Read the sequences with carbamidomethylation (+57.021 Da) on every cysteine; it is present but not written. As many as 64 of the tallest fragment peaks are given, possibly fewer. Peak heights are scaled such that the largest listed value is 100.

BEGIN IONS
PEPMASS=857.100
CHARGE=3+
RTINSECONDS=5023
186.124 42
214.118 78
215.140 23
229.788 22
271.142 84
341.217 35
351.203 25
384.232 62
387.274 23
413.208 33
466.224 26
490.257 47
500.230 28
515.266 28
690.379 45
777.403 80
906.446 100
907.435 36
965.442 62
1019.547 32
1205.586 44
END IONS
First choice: NVGLMPGPVDSPSLDAIESSINQTK (0.90)
PTMs: none; Molecular formula: C109H181N29O40S; Monoisotopic mass: 2568.2741 Da; Intensity explained: 70%; Bond coverage: 10 of 24; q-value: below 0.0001; Source protein: Endolytic murein transglycosylase (mltG, Q8CYJ8); Protein positions: 490-514; Observed mass: 2568.278 Da; Order not fixed by the main ion series: N1-V2, P6-L14, D15-A16, S20-I21, N22-K25
Fragment ions:
- y8, 906.446
- b3, 271.142
- y7, 777.403
- b2, 214.118
- b4, 384.232
- y4, 490.257
- y6, 690.379
- y11, 1205.586
- a2, 186.124
- y9, 1019.547
- b5, 515.266
- internal PGPV, 351.203

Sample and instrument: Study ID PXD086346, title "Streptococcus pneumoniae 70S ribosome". Sample source (organism): Streptococcus pneumoniae TIGR4. Sample conditions: strain: TIGR4; material: purified 70S ribosome; extract: in-gel trypsin digest, three gel slices. Digestion enzyme: trypsin. Tandem mass spectra were obtained on Q Exactive HF.